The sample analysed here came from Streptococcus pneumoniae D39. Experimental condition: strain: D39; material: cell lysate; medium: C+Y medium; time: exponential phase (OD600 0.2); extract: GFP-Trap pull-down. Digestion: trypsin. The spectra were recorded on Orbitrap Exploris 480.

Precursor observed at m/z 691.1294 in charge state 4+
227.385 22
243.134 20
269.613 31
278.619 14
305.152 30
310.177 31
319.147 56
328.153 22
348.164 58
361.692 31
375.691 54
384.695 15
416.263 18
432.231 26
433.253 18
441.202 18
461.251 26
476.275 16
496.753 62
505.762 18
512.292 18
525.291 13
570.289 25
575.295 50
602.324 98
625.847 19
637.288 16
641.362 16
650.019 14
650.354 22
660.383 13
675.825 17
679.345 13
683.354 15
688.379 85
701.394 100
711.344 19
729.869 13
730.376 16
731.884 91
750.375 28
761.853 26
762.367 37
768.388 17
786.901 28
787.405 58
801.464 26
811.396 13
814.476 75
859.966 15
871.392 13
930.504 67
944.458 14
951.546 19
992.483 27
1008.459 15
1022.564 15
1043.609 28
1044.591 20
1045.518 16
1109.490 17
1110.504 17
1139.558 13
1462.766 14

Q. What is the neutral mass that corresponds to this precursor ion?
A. Computed: 2760.488 Da. Method: (m/z − 1.00728) × 4.

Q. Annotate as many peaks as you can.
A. y7+ at 701.394; y6+ at 602.324; y14++ at 731.884; b6+ at 688.379; y8+ at 814.476; b8+ at 930.504; y15-NH3++ at 787.405; b3+ at 348.164; b5+ at 575.295; y15-H2O++ at 786.901; b7+ at 801.464; b4+ at 461.251; b17+++ isotope at 650.354; int. IE at 243.134; y9+ at 951.546; y12++ at 625.847; y4+ at 416.263; a4+ at 433.253; b11-H2O++ at 641.362; y9++ at 476.275; y16++ at 859.966; y13++ at 683.354; y10+ at 1022.564; b17+++ at 650.019; y14+ at 1462.766; a6+ at 660.383

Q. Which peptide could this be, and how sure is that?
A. [-17.0265]-QVHINIIEIKQPDLDAHLVGEGIAR
How sure: 99%

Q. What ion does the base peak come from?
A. m/z 701.394 is due to y7+, that is, the last 7 residues (VGEGIAR), charge 1+.

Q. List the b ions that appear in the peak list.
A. b3, b4, b5, b6, b7, b8 and b17.

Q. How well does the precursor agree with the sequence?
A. The calculated m/z is 691.1303, so the error is -1.4 ppm.